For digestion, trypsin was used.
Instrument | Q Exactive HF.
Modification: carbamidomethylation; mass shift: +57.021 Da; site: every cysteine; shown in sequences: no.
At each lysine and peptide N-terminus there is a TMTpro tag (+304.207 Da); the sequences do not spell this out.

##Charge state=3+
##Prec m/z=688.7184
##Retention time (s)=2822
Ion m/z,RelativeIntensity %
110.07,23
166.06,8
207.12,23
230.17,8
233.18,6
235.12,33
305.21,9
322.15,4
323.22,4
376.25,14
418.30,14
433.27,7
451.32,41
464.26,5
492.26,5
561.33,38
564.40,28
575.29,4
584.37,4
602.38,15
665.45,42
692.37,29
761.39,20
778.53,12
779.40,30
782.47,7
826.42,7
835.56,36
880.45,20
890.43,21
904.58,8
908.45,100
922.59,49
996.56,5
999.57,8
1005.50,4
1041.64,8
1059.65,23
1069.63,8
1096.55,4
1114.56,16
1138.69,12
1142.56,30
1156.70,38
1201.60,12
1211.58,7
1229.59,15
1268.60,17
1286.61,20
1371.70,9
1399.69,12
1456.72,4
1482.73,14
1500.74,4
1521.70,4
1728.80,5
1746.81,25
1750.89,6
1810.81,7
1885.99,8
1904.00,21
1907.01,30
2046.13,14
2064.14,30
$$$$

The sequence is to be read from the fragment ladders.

For precursor m/z 688.7184 and charge 3+: neutral mass 2063.133 Da.

With water plus a proton (19.018) as the starting point, the y ladder from the C-terminus reads:
y1 451.32: +432.30 = K(+304.21)
y2 564.40: +113.08 = L/I
y3 665.45: +101.05 = T
y4 778.53: +113.08 = L/I
y5 835.56: +57.03 = G
y6 922.59: +87.03 = S
y7 1059.65: +137.06 = H
y8 1156.70: +97.05 = P
Remaining mass between the last y ion and MH+: 907.44 = a gap that this step does not resolve

Series: b; read from: N-terminus; start: a proton (1.007):
b1 376.25: +375.24 = A with the terminal +304.21
b2 433.27: +57.02 = G
b3 561.33: +128.06 = Q
b4 692.37: +131.04 = M
b5 779.40: +87.03 = S
b6 908.45: +129.05 = E
b7 1005.50: +97.05 = P
b8 1142.56: +137.06 = H
b9 1229.59: +87.03 = S
b10 1286.61: +57.02 = G
b11 1399.69: +113.08 = L/I
b12 1500.74: +101.05 = T
The last b ion falls 545.39 short of MH+ minus water, which corresponds to a gap that fits K(+304.21) + L/I (order open)

Matched to AGQMSEPHSGLTLK, 2063.133 Da calc. These steps cannot tell L from I.

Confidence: 99%
Ion assignments: 451.32 -> y1 +K, 564.40 -> y2 +L, 665.45 -> y3 +T, 778.53 -> y4 +L, 835.56 -> y5 +G, 922.59 -> y6 +S, 1059.65 -> y7 +H, 1156.70 -> y8 +P, 376.25 -> b1 +A, 433.27 -> b2 +G, 561.33 -> b3 +Q, 692.37 -> b4 +M, 779.40 -> b5 +S, 908.45 -> b6 +E, 1005.50 -> b7 +P, 1142.56 -> b8 +H, 1229.59 -> b9 +S, 1286.61 -> b10 +G, 1399.69 -> b11 +L, 1500.74 -> b12 +T, 904.58 -> y6-H2O, 1041.64 -> y7-H2O, 1138.69 -> y8-H2O, 761.39 -> b5-H2O, 890.43 -> b6-H2O, 1211.58 -> b9-H2O, 1268.60 -> b10-H2O, 1482.73 -> b12-H2O, 880.45 -> a6, 1114.56 -> a8, 1201.60 -> a9, 1371.70 -> a11, 2064.14 -> precursor, 207.12 -> internal PH-CO, 235.12 -> internal PH, 322.15 -> internal PHS, 492.26 -> internal PHSGL, 110.07 -> immonium H, 305.21 -> intact tag